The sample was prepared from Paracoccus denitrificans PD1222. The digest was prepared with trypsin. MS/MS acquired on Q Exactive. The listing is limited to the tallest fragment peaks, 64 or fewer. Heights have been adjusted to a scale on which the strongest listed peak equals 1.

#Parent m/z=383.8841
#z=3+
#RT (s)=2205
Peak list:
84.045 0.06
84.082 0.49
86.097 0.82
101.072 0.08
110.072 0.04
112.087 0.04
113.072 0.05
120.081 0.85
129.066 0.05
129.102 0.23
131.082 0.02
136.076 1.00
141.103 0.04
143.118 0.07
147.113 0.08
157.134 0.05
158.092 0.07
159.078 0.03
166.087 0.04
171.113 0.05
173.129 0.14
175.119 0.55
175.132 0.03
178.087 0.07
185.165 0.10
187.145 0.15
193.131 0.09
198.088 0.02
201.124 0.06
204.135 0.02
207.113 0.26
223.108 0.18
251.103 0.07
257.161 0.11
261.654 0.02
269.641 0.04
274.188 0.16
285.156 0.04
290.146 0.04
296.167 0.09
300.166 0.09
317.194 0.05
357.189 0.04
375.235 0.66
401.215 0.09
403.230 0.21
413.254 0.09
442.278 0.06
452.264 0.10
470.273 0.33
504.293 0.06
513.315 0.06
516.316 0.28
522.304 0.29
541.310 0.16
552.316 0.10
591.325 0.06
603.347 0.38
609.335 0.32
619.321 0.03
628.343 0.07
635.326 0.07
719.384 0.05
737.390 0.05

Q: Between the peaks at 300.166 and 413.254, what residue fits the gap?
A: Delta = 113.088; match: leucine or isoleucine (L/I) (residue mass 113.084).

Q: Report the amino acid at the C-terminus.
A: That is arginine (R).

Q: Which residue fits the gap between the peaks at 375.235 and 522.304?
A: Here the gap is 147.069, a match for phenylalanine (F) with its residue mass of 147.068.

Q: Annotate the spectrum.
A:
m/z 175.119: y1 +R
m/z 274.188: y2 +V
m/z 375.235: y3 +T
m/z 522.304: y4 +F
m/z 261.654: y4(2+)
m/z 609.335: y5 +S
m/z 737.390: y7 +GA
m/z 300.166: b4
m/z 413.254: b5 +I
m/z 470.273: b6 +G
m/z 541.310: b7 +A
m/z 628.343: b8 +S
m/z 158.092: y1-NH3
m/z 257.161: y2-NH3
m/z 504.293: y4-H2O
m/z 591.325: y5-H2O
m/z 296.167: y5-H2O(2+)
m/z 719.384: y7-H2O
m/z 113.072: b3-H2O(2+)
m/z 452.264: b6-H2O
m/z 442.278: a6
m/z 513.315: a7
m/z 101.072: int GA-CO
m/z 129.066: int GA
m/z 131.082: int AS-CO
m/z 143.118: int GI-CO
m/z 159.078: int AS
m/z 171.113: int GI
m/z 173.129: int TV-CO
m/z 201.124: int TV
m/z 285.156: int GGGI
m/z 84.082: imm. K-NH3
m/z 86.097: imm. L/I
m/z 112.087: imm. R-NH3
m/z 120.081: imm. F

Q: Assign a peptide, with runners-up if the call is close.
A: {"KGGGIGASFTVR": 0.99}

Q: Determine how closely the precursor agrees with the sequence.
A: m/z calculated: 383.8840. Resulting error: +0.2 ppm.